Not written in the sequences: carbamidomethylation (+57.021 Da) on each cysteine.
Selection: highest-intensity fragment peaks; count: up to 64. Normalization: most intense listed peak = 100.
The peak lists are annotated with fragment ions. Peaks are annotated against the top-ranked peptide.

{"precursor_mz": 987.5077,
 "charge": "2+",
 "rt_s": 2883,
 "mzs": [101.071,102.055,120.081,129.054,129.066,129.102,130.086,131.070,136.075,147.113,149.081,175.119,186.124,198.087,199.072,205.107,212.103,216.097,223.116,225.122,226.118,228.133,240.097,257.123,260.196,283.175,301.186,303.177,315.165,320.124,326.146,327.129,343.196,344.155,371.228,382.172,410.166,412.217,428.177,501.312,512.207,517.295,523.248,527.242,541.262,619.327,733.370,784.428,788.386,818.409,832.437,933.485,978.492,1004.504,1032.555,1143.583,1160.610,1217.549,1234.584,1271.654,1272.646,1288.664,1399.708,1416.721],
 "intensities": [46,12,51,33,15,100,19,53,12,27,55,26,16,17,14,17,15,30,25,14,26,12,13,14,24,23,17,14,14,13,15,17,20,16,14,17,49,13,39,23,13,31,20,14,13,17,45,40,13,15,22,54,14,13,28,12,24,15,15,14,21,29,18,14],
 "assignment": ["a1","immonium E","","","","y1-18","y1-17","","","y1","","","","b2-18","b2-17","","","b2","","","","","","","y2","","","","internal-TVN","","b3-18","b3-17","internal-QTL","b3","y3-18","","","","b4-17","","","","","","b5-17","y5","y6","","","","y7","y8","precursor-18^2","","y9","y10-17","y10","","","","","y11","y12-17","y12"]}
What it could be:
1. QSQTLQQQVTVNTEELK (0.99)
Modifications: none
Calculated mass: 1973.0065 Da
Precursor error: -2.9 ppm
Cleavages seen: 12 of 16
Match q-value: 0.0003
Protein: Keratin, type I cytoskeletal 20 (Krt20, Q9D312)
Protein positions: 271-287
Precursor neutral mass: 1973.001 Da
Order not fixed by the main ion series: Q1-S2, T4-L5, T13-E15

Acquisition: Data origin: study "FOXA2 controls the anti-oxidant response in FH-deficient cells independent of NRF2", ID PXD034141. Source species: Mus musculus. Sample conditions: strain: Fh1-/- clone 1 cell line; material: cells; genotype: Fh1 knockout; time: 48 hours culture; extract: RIME immunoprecipitation, on-bead tryptic digest. The digest was prepared with trypsin. For these measurements the instrument was Q Exactive HF and fragmentation was done by HCD.